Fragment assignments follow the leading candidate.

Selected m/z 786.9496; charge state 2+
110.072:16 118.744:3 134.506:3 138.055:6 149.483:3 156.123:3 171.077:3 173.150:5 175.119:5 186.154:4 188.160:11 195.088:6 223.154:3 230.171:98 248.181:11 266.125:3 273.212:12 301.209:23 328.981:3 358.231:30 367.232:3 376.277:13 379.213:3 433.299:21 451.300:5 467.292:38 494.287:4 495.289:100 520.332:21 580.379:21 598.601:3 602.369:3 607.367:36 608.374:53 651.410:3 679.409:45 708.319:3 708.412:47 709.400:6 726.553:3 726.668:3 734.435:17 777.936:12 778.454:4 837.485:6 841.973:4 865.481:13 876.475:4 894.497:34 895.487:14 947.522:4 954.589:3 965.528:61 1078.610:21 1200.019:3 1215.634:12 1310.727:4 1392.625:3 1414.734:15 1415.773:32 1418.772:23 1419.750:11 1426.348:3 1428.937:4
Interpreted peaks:
376.277,y1 +K[+229.1629]
433.299,y2 +G
520.332,y3 +S
607.367,y4 +S
708.412,y5 +T
894.497,y6 +W
965.528,y7 +A
1078.610,y8 +I
301.209,b1 +[+229.1629]-A
358.231,b2 +G
495.289,b3 +H
608.374,b4 +I
679.409,b5 +A
876.475,y6-H2O
947.522,y7-H2O
273.212,a1
467.292,a3
580.379,a4
195.088,int GH
379.213,int GHIA
110.072,imm(H)
230.171,whole tag
Candidate: [+229.1629]-AGHIAWTSSGK[+229.1629]
Probability correct: 99%
Modifications: a TMT 6/10/11-plex tag on the N-terminus and a TMT 6/10/11-plex tag on K11
Chemical formula: C65[13C]8H115N17[15N]2O19
Error: +1.3 ppm
Matched intensity: 71%
Source protein: Apolipoprotein B-100 (APOB, P04114)
Residues: 2916-2926
Precursor neutral mass: 1571.885 Da

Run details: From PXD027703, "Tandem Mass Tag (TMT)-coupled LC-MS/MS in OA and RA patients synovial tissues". The biological source of the sample is Homo sapiens. The sample: run type: fraction series; material: synovial tissue; mixed groups: rheumatoid arthritis pools and osteoarthritis pools; extract: high pH reversed-phase peptide fraction. Proteolysis: trypsin. Spectra were acquired by HCD fragmentation; the instrument was Q Exactive.